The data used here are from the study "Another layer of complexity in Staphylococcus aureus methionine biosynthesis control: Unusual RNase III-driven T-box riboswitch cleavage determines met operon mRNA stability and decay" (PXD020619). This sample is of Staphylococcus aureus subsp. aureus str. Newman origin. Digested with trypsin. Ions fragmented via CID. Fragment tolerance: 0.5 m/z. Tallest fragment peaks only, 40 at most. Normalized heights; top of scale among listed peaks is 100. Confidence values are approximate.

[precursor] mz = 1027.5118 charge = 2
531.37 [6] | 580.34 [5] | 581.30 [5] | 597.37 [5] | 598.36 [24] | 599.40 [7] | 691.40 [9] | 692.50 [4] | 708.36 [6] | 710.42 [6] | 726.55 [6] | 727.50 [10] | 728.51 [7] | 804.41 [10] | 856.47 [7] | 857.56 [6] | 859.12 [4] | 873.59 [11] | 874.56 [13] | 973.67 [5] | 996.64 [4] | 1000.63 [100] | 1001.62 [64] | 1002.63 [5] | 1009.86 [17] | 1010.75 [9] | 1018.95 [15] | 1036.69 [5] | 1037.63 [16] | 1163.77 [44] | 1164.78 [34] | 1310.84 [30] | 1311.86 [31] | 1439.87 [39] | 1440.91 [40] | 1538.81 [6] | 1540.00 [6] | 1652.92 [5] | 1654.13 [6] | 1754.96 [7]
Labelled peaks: 531.37 [y5], 691.40 [y6 +C(+57.02)], 804.41 [y7 +L], 1000.63 [y9 +PV], 1163.77 [y10 +Y], 1310.84 [y11 +F], 1439.87 [y12 +E], 1538.81 [y13 +V], 1652.92 [y14 +N], 597.37 [b6-H2O], 598.36 [b6-NH3], 726.55 [b7-H2O], 727.50 [b7-NH3], 873.59 [b8-H2O], 874.56 [b8-NH3], 1036.69 [b9-H2O], 1037.63 [b9-NH3], 1018.95 [precursor-H2O^2], 599.40 [b6-NH3 13C], 692.50 [y6 13C], 1001.62 [y9 13C], 1164.78 [y10 13C], 1440.91 [y12 13C], 1540.00 [y13 13C]
Sequence: QATTNVEFYPVLC(+57.02)GTAFK(+8.01) 99%
PTMs: carbamidomethylation on C13 and a heavy SILAC label on K18
Molecular formula: C87[13C]6H140N20[15N]2O28S
Mass error: +1.0 ppm
Bond coverage: 9 of 17
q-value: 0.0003
Taxon: Staphylococcus aureus
Neutral mass: 2053.009 Da